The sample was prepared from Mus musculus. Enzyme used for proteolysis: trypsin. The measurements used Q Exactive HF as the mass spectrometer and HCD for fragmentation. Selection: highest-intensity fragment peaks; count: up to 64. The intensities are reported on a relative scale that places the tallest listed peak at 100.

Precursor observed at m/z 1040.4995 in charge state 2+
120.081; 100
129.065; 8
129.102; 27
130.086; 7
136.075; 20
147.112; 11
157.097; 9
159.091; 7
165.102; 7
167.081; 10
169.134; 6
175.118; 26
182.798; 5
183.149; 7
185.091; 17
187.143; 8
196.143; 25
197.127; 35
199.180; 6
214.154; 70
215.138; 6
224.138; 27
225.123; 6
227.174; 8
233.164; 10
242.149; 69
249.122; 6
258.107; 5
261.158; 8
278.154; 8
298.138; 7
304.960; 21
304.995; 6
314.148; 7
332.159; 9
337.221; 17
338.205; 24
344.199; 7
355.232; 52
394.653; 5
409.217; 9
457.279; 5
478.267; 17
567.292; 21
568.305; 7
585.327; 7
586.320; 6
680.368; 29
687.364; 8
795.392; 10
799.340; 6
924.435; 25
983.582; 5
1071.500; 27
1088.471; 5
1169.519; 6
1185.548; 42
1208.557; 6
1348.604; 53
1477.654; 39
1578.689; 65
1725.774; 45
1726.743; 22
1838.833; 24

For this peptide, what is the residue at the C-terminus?
Residue: arginine (R).

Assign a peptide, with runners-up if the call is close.
QLLFTEYNFEDLSASFR (99%)

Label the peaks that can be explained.
120.08 → Imm-F
136.08 → Imm-Y
175.12 → y1
199.18 → LL-CO internal
214.15 → a2
224.14 → b2-H2O
225.12 → b2-NH3
227.17 → LL internal
233.16 → LF-CO internal
242.15 → b2
249.12 → FT internal
261.16 → LF internal
337.22 → b3-H2O
338.21 → b3-NH3
355.23 → b3
409.22 → y3
567.29 → y5
585.33 → b5-H2O
586.32 → b5-NH3
680.37 → y6
795.39 → y7
924.44 → y8
1071.50 → y9
1185.55 → y10
1348.60 → y11
1477.65 → y12
1578.69 → y13
1725.77 → y14
1838.83 → y15

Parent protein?
Forkhead box protein J3 (Foxj3, Q8BUR3), residues 283 to 299.

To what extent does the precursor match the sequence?
With a calculated m/z of 1040.5047, the error comes to -5.0 ppm.